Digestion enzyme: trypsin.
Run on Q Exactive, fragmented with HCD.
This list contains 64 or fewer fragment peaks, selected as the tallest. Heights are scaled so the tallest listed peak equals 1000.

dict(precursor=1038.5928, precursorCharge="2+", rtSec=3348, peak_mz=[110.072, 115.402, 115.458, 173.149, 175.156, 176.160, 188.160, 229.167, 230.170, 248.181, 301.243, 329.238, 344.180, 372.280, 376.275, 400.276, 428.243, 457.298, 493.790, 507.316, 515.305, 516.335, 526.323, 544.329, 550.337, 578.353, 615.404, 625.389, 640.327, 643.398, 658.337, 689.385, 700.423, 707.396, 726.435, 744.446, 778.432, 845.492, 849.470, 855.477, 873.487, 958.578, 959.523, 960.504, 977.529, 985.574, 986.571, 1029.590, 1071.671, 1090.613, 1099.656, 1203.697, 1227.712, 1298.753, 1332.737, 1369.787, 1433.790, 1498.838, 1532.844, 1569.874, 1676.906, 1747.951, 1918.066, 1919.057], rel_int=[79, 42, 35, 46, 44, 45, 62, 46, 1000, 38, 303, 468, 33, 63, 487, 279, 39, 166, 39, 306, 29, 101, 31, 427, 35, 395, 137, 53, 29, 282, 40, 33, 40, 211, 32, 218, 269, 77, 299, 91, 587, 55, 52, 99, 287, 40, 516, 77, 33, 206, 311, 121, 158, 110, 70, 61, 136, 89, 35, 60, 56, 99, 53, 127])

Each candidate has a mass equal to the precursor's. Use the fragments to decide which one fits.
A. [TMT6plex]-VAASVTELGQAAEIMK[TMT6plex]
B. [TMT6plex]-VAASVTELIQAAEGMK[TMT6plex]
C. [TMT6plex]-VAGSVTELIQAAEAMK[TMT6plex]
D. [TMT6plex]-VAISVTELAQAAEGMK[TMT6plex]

Option C.

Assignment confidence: very high
Assigned peaks:
| m/z | ion |
|---|---|
| 376.275 | y1 |
| 507.316 | y2 |
| 578.353 | y3 |
| 707.396 | y4 |
| 778.432 | y5 |
| 849.470 | y6 |
| 977.529 | y7 |
| 1090.613 | y8 |
| 1203.697 | y9 |
| 1332.737 | y10 |
| 1433.790 | y11 |
| 1532.844 | y12 |
| 1676.906 | y14 |
| 1747.951 | y15 |
| 329.238 | b1 |
| 400.276 | b2 |
| 457.298 | b3 |
| 544.329 | b4 |
| 643.398 | b5 |
| 744.446 | b6 |
| 873.487 | b7 |
| 986.571 | b8 |
| 1099.656 | b9 |
| 1227.712 | b10 |
| 1298.753 | b11 |
| 1369.787 | b12 |
| 1498.838 | b13 |
| 1569.874 | b14 |
| 689.385 | y4-H2O |
| 959.523 | y7-H2O |
| 960.504 | y7-NH3 |
| 526.323 | b4-H2O |
| 625.389 | b5-H2O |
| 726.435 | b6-H2O |
| 855.477 | b7-H2O |
| 301.243 | a1 |
| 372.280 | a2 |
| 516.335 | a4 |
| 615.404 | a5 |
| 845.492 | a7 |
| 958.578 | a8 |
| 1029.590 | precursor-H2O²⁺ |
| 344.180 | int. TEL |
| 230.170 | intact tag |